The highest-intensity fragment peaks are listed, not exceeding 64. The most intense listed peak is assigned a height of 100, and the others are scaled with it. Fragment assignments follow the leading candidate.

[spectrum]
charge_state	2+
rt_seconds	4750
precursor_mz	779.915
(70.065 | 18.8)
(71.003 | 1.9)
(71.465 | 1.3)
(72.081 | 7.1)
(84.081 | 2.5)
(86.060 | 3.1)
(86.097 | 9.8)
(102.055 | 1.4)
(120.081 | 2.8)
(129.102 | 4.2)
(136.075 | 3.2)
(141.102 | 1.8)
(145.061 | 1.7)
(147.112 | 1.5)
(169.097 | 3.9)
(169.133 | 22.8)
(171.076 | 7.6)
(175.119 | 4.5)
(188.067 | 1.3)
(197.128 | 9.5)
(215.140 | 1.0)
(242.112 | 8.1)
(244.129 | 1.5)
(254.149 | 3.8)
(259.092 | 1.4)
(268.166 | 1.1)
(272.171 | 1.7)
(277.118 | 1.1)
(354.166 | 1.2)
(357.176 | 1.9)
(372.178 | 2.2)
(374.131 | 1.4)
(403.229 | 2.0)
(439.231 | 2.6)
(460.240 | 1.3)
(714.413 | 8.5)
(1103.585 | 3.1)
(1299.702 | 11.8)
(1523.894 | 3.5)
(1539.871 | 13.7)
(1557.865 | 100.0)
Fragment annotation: 175.119 y1 | 403.229 y3 | 714.413 y6 | 1103.585 y11 | 1299.702 y13 | 357.176 b4 | 171.076 b2-H2O | 242.112 b3-H2O | 254.149 internal PVG | 268.166 internal APV | 439.231 internal PVGGGA | 70.065 imm. P | 72.081 imm. V | 86.097 imm. L/I | 102.055 imm. E | 120.081 imm. F
Proposed sequence: STAPVGGGAFPTIVER 90%
Modifications: none; Elemental formula: C69H111N19O22; Monoisotopic mass: 1557.8151 Da; Explained intensity: 33%; Backbone bonds with an ion: 6 of 15; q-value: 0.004; Measured neutral mass: 1557.815 Da; Termini: one end was not made by the enzyme; Order not shown by the fragments: S1-A3, G6-F10, P11-I13, V14-E15

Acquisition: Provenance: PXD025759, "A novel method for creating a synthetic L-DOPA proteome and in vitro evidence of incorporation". The analysed material came from Homo sapiens. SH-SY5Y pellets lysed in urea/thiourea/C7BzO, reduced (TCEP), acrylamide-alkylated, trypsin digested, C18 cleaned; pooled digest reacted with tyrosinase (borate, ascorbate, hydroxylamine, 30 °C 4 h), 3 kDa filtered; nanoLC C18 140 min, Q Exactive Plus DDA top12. Proteins were digested with trypsin.